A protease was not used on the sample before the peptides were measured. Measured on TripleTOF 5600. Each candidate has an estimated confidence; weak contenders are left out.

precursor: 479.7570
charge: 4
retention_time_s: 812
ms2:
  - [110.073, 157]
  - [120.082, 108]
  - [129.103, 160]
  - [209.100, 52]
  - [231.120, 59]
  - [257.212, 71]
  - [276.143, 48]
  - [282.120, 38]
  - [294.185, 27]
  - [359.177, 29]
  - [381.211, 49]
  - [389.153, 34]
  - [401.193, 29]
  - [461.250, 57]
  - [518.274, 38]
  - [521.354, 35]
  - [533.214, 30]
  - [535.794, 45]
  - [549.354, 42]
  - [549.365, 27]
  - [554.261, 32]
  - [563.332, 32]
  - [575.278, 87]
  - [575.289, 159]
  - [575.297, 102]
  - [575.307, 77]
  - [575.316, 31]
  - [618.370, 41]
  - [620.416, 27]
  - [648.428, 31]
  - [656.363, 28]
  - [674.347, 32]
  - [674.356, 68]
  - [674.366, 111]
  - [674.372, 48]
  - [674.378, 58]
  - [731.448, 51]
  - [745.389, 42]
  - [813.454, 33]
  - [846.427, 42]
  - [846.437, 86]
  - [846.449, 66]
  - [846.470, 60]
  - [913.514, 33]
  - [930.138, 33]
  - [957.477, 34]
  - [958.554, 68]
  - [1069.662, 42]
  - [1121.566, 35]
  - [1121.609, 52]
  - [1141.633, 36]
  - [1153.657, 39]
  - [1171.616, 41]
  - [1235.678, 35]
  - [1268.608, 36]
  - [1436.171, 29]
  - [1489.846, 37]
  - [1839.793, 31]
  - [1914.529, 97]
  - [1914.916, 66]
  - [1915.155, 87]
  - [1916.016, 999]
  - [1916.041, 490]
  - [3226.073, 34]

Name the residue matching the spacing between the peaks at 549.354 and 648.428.
The gap comes to 99.074. The residue that fits is valine (V), residue mass 99.068.

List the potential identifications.
IKHAVVM[Oxidation]FQTAVGHSFK
Assignment confidence: 99%

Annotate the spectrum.
- 110.073: imm H
- 120.082: imm F
- 129.103: y1-H2O
- 282.120: GHS internal
- 294.185: y2
- 381.211: y3
- 518.274: y4
- 521.354: a5
- 535.794: b9^2
- 549.354: b5
- 575.297: y5
- 648.428: b6
- 656.363: y6-H2O
- 674.366: y6
- 731.448: b7-CH4SO
- 745.389: y7
- 846.449: y8
- 957.477: y9-NH3
- 1121.566: y10
- 1171.616: b10
- 1268.608: y11
- 1916.016: parent

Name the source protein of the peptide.
Lysosome-associated membrane glycoprotein 3 (LAMP3, Q9UQV4), residues 322 to 338.

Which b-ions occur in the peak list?
b5, b6, b9 and b10.